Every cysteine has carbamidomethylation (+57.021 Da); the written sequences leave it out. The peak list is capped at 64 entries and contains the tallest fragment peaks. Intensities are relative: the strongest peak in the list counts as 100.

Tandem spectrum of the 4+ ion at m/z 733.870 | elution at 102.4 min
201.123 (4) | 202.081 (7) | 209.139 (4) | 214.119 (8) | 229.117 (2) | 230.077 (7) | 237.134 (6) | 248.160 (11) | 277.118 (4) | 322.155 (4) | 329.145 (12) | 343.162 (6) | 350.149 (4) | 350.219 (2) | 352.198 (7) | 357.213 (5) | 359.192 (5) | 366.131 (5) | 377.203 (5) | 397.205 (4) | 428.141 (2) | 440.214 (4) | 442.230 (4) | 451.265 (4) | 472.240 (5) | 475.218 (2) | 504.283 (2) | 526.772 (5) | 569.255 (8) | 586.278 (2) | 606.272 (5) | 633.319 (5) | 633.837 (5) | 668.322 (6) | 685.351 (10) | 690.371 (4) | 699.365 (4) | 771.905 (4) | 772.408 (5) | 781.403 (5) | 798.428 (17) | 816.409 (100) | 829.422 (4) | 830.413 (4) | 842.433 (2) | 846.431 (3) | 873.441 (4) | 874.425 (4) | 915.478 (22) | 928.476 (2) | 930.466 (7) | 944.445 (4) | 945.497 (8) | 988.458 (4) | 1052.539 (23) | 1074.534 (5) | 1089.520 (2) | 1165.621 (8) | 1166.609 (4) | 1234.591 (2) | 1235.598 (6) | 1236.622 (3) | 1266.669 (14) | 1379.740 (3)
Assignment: VNDLKDIFENSDYITIHVPLNDETK [99%]
PTMs: none
Calculated mass: 2931.4502 Da
Share of listed intensity explained: 81%
Backbone bonds with an ion: 17 of 24
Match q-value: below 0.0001
Protein match: D-3-phosphoglycerate dehydrogenase (IGS65_000500, A0AAX1K2S6)
Residues: 184-208
Neutral mass: 2931.451 Da
Residues whose order the peaks leave open: V1-N2, K5-D6, E9-S11, P19-L20, N21-D22, T24-K25
Peak identities: 201.12 is int. DL-CO, 202.08 is int. NS, 209.14 is int. HV-CO, 214.12 is b2, 229.12 is int. DL, 230.08 is int. ND, 237.13 is int. HV, 248.16 is y2, 277.12 is int. FE, 329.15 is b3, 343.16 is int. NDL, 350.22 is int. IHV, 352.20 is int. TIH, 357.21 is int. DLK, 359.19 is y3-H2O, 366.13 is int. SDY, 377.20 is y3, 440.21 is int. PLND, 442.23 is b4, 451.27 is int. TIHV, 472.24 is int. DLKD, 504.28 is int. KDIF, 526.77 is y9²⁺, 569.26 is int. PLNDE, 606.27 is y5, 633.84 is y11²⁺, 668.32 is b6-NH3, 685.35 is b6, 771.91 is y13²⁺, 772.41 is y13²⁺ isotope, 781.40 is b7-NH3, 798.43 is b7, 816.41 is y7, 829.42 is y14²⁺, 915.48 is y8, 928.48 is b8-NH3, 945.50 is b8, 1052.54 is y9, 1165.62 is y10, 1266.67 is y11, 1379.74 is y12

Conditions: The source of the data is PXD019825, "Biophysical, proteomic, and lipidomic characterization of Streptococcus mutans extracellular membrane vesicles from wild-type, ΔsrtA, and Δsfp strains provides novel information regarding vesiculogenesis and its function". In terms of species, the sample is from Streptococcus mutans serotype C. Experimental condition: material: cytoplasmic membrane; medium: Terleckyj defined medium; genotype: srtA deletion. Digestion protease: trypsin. Analysis was carried out on Q Exactive HF.